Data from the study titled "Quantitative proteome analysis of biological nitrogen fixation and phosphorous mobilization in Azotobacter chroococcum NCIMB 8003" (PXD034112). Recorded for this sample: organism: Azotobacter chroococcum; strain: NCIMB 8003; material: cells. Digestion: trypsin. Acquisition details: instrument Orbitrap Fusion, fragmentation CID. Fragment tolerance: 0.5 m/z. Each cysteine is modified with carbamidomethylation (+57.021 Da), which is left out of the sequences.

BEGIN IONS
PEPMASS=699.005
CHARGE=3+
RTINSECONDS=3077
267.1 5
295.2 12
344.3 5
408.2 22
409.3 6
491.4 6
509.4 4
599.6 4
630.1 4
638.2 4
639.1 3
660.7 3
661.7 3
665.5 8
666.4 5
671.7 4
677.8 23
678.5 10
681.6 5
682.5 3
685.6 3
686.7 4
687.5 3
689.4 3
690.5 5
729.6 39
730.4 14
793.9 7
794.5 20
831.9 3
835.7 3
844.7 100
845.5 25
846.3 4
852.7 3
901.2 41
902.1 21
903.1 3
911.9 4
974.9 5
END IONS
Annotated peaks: 267.1 = a2, 295.2 = b2, 408.2 = b3, 409.3 = b3 13C, 509.4 = b4, 630.1 = y10^2+, 638.2 = b5, 665.5 = y11^2+, 729.6 = y13^2+, 793.9 = y14^2+, 844.7 = y15^2+, 901.2 = y16^2+
Assignment: M[+15.9949]FITEGAANYPSMTAYRR (very strong)
Modified residues: oxidation on M1 | Formula: C91H139N25O28S2 | Calculated mass: 2093.9663 Da | Explained intensity: 56% | Cleavages seen: 6 of 17 | Precursor neutral mass: 2093.993 Da